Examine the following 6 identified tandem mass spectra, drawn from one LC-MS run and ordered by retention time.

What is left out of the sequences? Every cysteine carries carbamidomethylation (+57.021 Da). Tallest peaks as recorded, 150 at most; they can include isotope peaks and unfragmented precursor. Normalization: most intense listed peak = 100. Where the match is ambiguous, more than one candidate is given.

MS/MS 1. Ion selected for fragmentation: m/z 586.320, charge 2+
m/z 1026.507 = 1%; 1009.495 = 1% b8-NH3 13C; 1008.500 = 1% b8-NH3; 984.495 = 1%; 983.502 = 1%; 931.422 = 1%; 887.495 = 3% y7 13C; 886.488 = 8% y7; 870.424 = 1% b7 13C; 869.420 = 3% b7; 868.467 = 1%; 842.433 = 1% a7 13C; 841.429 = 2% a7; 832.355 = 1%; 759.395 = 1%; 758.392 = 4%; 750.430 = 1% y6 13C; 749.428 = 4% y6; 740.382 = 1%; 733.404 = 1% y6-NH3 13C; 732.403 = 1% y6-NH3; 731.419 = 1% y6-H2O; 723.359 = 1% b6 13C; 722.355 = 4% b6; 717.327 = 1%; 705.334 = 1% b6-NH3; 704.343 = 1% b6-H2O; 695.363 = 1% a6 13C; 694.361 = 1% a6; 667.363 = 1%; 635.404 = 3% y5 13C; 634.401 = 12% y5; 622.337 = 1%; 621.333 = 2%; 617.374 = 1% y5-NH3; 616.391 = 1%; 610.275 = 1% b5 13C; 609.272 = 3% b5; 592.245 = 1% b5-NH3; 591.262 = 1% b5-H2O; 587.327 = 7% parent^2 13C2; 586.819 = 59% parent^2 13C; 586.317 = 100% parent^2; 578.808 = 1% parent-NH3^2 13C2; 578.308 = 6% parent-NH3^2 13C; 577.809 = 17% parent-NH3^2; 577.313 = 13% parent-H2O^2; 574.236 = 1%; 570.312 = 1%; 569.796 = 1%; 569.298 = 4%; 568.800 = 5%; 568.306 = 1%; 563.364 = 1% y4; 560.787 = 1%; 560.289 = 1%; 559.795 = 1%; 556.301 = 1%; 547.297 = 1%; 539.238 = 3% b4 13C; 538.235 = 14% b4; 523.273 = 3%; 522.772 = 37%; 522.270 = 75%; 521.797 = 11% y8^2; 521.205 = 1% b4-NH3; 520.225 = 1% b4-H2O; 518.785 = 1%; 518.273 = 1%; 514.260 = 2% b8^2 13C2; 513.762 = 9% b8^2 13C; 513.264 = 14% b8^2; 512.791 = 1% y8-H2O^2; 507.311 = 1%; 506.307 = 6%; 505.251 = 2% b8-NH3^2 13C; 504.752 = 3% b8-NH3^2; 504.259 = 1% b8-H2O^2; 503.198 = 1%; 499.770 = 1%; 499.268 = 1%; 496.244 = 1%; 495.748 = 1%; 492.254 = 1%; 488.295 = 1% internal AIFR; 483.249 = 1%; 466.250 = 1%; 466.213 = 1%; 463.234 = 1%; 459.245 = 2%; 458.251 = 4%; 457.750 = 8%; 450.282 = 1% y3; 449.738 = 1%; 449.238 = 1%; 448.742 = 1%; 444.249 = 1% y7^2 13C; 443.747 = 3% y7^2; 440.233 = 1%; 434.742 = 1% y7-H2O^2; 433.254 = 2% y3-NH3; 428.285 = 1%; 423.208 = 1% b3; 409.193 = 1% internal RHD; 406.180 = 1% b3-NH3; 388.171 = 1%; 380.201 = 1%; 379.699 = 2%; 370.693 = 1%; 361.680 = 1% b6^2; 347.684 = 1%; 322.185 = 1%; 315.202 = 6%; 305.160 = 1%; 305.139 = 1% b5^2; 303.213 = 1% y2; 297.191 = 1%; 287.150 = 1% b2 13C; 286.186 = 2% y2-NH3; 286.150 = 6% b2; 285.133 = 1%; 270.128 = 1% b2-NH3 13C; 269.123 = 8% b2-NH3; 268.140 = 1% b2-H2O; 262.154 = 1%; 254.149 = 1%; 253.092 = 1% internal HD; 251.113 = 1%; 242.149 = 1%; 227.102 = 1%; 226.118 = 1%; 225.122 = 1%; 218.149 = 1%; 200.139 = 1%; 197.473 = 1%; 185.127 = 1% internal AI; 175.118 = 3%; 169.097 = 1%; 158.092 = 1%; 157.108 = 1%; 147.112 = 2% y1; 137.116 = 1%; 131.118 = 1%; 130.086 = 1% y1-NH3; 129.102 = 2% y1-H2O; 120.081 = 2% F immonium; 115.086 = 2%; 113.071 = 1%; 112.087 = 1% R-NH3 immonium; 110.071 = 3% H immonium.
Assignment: ERHDAIFRK
Reliability: very strong, 99%

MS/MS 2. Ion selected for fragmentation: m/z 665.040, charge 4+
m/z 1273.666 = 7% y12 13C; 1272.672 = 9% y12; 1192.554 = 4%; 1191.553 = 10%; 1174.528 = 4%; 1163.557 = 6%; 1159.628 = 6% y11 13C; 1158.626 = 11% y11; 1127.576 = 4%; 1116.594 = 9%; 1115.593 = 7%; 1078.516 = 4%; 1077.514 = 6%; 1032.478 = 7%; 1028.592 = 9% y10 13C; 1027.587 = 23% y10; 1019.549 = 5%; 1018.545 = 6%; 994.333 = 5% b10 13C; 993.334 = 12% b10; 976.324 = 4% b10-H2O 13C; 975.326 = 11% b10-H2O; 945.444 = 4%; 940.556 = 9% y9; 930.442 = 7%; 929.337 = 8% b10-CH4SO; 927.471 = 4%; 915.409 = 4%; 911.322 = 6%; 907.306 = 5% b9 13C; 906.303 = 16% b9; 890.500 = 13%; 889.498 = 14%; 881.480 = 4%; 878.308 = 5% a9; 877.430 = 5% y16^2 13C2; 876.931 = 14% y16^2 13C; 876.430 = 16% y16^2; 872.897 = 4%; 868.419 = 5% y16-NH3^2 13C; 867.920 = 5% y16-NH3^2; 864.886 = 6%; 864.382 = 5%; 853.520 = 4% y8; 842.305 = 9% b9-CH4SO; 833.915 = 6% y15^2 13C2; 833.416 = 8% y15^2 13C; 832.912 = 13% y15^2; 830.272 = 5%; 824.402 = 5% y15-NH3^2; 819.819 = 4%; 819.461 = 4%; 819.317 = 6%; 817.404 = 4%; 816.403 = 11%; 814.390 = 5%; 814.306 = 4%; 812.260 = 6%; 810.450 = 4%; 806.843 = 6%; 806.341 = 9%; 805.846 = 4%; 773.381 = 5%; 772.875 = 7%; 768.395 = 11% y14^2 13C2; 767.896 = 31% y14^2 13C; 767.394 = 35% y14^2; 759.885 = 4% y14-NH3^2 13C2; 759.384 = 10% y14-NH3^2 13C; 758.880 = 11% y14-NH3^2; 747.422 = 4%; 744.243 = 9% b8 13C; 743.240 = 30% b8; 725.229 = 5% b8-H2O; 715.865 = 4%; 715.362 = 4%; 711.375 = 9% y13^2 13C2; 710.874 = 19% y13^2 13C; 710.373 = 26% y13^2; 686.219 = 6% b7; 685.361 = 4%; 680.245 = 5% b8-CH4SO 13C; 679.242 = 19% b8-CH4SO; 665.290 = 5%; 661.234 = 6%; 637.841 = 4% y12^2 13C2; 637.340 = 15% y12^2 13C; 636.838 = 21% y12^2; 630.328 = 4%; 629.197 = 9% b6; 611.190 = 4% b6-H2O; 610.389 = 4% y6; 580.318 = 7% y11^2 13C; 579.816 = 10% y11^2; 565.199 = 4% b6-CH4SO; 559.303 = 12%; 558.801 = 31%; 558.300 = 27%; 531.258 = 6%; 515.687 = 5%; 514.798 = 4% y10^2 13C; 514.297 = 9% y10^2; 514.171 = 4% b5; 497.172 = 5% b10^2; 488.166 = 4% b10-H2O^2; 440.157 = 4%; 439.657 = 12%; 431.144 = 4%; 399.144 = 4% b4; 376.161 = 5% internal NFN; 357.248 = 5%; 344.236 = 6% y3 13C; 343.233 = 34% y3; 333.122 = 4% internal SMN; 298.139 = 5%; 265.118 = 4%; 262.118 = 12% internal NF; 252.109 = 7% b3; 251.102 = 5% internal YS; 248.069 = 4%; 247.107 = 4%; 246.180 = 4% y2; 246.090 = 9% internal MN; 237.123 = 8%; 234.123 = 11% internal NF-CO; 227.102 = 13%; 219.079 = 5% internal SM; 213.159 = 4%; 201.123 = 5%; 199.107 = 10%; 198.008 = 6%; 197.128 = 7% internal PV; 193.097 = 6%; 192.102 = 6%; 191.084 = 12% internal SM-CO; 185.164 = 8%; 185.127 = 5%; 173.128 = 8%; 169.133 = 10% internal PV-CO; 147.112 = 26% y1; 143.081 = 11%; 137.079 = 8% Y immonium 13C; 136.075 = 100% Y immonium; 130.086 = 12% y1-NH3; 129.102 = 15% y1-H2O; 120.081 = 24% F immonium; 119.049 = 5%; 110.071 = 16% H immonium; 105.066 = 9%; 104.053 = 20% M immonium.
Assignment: GGHM(+15.99)DDGGYSMNFNMSSSRGPLPVK
Reliability: very strong, 99%

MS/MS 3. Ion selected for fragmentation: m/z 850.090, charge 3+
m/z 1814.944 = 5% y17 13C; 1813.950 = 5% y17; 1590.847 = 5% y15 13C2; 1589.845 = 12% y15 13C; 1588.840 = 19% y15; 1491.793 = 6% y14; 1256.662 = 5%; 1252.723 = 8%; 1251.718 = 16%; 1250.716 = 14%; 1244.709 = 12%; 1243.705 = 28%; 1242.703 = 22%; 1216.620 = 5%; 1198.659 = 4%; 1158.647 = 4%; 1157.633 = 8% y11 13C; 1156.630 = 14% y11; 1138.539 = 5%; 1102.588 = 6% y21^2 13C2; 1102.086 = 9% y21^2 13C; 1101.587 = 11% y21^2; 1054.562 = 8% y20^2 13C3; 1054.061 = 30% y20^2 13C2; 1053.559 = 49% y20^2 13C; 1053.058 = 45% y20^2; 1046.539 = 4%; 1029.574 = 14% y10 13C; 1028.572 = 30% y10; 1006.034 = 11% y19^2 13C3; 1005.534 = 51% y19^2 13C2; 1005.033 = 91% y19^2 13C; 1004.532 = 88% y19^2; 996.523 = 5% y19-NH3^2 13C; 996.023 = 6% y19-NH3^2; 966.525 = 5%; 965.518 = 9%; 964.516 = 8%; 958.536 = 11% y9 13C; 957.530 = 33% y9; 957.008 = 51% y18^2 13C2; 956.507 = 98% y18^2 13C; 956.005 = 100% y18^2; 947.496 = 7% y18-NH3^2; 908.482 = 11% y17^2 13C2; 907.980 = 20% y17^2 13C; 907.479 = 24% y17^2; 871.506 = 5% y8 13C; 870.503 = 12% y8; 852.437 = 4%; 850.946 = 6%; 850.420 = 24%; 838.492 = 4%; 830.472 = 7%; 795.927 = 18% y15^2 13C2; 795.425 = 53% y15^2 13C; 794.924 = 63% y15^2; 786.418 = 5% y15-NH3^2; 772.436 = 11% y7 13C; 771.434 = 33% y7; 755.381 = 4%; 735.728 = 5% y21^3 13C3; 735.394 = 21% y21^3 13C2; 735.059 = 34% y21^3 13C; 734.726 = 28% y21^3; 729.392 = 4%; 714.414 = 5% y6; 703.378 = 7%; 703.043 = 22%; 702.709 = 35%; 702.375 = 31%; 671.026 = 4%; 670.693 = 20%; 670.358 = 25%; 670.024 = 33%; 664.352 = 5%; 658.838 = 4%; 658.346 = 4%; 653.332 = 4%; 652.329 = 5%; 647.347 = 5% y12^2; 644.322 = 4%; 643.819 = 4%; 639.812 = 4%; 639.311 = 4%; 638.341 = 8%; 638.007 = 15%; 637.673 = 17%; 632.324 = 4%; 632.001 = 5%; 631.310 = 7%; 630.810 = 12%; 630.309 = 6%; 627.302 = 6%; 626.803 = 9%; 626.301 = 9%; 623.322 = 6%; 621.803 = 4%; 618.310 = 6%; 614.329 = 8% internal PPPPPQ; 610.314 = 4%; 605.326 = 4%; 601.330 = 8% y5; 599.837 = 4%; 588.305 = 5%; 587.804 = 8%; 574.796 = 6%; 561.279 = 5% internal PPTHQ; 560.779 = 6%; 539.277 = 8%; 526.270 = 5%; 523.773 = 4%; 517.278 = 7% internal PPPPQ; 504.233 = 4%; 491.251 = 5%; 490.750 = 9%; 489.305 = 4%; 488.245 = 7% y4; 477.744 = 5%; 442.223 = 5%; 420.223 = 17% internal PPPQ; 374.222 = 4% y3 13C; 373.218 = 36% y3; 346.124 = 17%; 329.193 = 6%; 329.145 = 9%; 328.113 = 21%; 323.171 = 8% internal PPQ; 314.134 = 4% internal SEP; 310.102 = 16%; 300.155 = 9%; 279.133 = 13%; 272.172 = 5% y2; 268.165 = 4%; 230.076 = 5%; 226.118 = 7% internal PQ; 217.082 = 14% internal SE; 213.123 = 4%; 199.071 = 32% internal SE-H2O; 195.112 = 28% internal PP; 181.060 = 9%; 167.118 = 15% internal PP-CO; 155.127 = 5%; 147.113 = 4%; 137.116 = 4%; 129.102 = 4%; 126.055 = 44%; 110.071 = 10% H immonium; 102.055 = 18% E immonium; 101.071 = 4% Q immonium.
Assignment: (+43.01)-SSEPPPPPQPPTHQASVGLLDTPR
Reliability: strong, 90%

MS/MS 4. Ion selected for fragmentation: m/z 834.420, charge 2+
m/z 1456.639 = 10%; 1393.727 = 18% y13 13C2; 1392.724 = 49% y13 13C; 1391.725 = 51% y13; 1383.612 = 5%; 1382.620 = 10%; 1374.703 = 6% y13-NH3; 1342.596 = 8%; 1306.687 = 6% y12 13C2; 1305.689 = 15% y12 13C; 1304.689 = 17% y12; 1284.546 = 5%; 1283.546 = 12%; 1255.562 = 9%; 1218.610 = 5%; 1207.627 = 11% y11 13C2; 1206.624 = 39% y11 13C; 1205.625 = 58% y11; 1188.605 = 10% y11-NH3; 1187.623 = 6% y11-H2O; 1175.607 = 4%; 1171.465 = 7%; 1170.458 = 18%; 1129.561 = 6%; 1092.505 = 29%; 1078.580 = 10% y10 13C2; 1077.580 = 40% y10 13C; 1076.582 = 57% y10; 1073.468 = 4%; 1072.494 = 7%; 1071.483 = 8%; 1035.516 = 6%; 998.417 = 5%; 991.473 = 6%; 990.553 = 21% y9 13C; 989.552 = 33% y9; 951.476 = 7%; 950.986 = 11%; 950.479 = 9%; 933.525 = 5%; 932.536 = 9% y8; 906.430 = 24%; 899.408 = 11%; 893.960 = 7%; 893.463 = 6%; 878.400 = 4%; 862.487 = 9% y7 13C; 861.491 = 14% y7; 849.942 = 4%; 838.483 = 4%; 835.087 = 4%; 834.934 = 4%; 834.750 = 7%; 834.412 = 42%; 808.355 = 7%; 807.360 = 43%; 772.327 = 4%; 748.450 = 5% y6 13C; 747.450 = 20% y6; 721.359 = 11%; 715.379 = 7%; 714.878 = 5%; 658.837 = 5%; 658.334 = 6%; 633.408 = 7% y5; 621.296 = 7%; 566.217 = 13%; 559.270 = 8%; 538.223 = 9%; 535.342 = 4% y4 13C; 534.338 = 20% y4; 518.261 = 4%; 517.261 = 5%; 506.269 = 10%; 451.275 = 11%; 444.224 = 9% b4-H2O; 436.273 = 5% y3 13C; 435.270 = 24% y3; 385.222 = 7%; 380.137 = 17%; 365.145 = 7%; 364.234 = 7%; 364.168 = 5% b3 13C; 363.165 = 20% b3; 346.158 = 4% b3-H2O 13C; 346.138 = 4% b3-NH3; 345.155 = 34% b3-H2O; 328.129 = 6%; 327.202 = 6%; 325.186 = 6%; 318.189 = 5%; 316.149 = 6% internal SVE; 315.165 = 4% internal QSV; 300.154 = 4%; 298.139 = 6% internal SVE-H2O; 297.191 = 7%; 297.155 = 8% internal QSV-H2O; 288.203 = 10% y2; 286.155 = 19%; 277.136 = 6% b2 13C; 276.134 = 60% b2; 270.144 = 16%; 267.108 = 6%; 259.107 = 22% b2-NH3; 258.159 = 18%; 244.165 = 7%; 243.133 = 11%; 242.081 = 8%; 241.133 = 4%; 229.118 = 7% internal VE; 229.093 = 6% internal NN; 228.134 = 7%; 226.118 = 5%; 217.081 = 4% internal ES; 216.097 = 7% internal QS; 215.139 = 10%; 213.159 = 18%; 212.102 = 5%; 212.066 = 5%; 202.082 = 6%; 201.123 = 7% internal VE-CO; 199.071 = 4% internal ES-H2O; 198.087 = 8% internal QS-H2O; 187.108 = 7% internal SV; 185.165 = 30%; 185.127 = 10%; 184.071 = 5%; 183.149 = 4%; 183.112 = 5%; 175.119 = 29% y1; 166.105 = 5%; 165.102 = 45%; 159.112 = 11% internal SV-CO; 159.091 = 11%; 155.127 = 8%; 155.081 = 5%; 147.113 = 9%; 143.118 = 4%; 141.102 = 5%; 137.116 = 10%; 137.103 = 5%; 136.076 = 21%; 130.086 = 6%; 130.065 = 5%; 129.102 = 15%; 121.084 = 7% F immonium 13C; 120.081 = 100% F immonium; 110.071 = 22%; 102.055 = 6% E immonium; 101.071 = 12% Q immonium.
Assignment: FQSVESGANNVVFIR via the M+1 peak
Reliability: strong, 90%

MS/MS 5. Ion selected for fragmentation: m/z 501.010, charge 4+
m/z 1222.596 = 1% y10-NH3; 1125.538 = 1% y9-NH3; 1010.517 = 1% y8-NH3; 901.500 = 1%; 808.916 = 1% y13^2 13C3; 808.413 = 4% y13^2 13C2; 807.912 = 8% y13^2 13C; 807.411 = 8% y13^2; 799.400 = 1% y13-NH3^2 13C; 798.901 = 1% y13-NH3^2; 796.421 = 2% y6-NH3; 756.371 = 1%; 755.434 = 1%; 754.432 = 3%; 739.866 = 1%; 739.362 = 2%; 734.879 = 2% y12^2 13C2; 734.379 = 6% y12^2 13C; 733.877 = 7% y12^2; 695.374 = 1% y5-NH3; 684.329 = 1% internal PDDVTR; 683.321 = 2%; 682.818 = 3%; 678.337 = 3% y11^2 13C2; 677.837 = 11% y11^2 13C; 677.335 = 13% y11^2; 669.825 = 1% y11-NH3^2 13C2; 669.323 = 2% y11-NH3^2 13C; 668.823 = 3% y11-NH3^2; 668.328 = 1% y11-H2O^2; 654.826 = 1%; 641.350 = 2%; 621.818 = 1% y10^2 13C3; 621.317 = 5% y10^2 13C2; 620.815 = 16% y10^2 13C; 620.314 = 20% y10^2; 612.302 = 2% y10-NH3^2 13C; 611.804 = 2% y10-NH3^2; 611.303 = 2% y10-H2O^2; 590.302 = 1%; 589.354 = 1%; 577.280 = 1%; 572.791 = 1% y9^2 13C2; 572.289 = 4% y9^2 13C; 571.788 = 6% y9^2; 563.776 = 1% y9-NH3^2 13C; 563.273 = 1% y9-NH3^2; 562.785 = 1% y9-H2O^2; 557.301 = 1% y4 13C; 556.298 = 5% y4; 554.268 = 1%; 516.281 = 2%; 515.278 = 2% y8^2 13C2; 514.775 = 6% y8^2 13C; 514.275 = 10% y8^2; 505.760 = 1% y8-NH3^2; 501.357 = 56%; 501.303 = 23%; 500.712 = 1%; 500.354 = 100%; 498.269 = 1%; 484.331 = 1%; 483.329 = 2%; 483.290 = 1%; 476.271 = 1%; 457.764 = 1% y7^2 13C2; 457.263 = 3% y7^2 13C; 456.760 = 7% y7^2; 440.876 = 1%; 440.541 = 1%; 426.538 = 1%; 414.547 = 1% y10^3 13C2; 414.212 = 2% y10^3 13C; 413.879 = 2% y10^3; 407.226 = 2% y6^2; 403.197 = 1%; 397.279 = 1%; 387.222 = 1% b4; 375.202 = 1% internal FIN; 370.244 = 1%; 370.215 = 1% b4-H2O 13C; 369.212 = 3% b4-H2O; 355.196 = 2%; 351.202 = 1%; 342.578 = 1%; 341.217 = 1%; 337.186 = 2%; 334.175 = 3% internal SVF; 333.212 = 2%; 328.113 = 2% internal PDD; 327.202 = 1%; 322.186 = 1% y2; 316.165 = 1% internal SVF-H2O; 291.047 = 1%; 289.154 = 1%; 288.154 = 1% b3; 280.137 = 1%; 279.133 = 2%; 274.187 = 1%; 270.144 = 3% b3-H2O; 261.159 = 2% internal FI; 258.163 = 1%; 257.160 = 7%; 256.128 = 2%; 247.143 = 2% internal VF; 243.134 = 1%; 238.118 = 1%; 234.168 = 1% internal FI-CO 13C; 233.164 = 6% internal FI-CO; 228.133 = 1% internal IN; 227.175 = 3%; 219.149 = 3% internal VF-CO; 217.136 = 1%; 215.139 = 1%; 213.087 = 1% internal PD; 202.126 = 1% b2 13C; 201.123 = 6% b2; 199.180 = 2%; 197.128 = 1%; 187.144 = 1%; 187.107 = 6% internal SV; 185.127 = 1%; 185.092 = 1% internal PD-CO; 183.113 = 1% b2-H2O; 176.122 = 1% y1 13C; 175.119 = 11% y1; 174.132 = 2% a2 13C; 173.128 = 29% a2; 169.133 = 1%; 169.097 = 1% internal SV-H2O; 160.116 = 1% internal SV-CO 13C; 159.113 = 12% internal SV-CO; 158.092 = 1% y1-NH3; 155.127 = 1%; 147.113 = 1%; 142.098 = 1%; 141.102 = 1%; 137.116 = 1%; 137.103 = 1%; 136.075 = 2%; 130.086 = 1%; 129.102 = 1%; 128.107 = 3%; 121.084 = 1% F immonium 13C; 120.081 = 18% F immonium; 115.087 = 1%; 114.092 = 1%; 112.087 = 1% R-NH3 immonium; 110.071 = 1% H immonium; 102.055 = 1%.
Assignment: SISVFINPDDVTRPHFR via the M+1 peak
Reliability: strong, 90%

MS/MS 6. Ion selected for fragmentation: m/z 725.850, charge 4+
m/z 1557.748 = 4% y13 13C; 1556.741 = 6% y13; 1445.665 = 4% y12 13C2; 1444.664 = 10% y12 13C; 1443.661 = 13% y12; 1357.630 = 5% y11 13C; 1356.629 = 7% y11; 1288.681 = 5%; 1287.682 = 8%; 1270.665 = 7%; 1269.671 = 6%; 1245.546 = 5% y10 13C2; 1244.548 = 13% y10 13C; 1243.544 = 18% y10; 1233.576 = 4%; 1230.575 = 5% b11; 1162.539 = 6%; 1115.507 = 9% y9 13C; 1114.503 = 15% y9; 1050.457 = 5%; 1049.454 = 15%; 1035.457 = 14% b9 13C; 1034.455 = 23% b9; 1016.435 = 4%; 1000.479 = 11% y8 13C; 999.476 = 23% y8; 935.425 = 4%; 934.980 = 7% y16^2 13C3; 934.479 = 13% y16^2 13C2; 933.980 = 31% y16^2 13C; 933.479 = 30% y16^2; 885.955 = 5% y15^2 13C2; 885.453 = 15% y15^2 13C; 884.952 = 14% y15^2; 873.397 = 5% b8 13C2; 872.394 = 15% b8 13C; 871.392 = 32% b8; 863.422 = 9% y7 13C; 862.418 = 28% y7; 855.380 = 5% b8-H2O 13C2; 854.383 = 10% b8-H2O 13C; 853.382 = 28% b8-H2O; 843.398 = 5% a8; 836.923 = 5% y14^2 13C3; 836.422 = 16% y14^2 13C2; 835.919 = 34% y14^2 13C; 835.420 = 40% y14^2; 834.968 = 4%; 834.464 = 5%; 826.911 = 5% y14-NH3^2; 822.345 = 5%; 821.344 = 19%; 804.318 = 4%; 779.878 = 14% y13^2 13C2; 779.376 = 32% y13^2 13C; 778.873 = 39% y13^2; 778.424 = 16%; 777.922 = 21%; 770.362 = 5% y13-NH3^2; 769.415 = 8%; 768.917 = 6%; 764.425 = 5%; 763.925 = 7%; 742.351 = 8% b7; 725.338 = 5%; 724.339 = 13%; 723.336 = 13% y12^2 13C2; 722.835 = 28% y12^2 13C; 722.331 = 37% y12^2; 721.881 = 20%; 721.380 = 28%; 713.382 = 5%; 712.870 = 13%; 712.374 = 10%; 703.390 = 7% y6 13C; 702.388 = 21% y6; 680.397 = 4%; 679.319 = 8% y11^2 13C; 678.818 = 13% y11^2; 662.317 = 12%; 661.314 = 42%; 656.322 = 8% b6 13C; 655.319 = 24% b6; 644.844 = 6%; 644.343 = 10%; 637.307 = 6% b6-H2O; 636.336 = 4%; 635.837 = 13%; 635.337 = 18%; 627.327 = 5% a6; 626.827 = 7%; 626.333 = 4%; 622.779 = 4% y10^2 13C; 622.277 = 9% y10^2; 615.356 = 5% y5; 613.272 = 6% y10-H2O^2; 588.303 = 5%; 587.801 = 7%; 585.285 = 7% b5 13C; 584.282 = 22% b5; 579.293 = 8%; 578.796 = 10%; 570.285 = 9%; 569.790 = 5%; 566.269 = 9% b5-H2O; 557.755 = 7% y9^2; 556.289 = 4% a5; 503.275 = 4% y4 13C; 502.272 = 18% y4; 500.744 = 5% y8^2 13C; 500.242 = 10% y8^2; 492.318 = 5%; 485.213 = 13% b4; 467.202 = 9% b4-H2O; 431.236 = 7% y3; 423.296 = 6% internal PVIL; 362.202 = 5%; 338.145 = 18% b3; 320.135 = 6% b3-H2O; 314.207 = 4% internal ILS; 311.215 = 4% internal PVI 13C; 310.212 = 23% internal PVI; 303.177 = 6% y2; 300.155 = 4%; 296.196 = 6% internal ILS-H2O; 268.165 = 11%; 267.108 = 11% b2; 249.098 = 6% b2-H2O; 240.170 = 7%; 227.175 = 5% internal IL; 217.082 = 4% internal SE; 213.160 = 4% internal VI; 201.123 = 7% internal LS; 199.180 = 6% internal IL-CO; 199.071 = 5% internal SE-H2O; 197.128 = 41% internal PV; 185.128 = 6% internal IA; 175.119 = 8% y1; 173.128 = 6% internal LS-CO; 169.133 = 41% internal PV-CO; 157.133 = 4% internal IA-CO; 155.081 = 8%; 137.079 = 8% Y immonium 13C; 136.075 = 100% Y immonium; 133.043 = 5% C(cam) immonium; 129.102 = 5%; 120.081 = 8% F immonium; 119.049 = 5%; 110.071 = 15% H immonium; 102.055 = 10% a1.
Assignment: EHAFVASEYPVILSIEDHCSIAQQR via the M+1 peak
Reliability: strong, 90%

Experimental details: The sample originates from Homo sapiens. Sample details: strain: HEK293; material: cells; extract: total proteome; method: SILAC labelling; fraction: 01. Digestion enzyme: trypsin. Dissociation method: HCD.